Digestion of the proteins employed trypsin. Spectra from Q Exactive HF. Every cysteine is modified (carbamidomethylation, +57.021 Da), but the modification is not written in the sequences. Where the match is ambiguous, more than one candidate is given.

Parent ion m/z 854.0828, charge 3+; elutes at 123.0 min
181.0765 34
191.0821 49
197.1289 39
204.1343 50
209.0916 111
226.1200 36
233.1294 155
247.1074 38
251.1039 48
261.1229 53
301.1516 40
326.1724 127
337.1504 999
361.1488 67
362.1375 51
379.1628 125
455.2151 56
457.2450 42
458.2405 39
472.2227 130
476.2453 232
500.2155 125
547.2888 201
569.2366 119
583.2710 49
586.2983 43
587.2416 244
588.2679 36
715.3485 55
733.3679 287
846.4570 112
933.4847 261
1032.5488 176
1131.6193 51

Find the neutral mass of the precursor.
Multiplying (m/z − 1.00728) by 3 gives a neutral mass of 2559.227 Da.

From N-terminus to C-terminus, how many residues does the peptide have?
Length: 23 residues.

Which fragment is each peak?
{"y2": 204.1343, "y5": 476.2453, "y6": 547.2888, "y7": 733.3679, "y8": 846.4570, "y9": 933.4847, "y10": 1032.5488, "y11": 1131.6193, "b2": 209.0916, "b3": 337.1504, "b4": 500.2155, "b5": 587.2416, "y3-NH3": 301.1516, "y5-H2O": 458.2405, "y7-H2O": 715.3485, "b2-H2O": 191.0821, "b5-H2O": 569.2366, "a4": 472.2227, "PV internal": 197.1289, "PQ internal": 226.1200, "PY-CO internal": 233.1294, "YS internal": 251.1039, "PY internal": 261.1229, "PVE internal": 326.1724, "QYS-H2O internal": 361.1488, "QYS internal": 379.1628, "PVEE internal": 455.2151, "PYPV internal": 457.2450, "PVEEQ internal": 583.2710}

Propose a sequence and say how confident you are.
(-17.03)-QPQYSPYPVEEQVVSIWAGTNGK
Assignment confidence: confident, 99%
Alternatives: none close

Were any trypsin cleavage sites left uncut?
None were missed.

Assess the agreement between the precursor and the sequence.
Expected m/z 854.0833; deviation -0.6 ppm.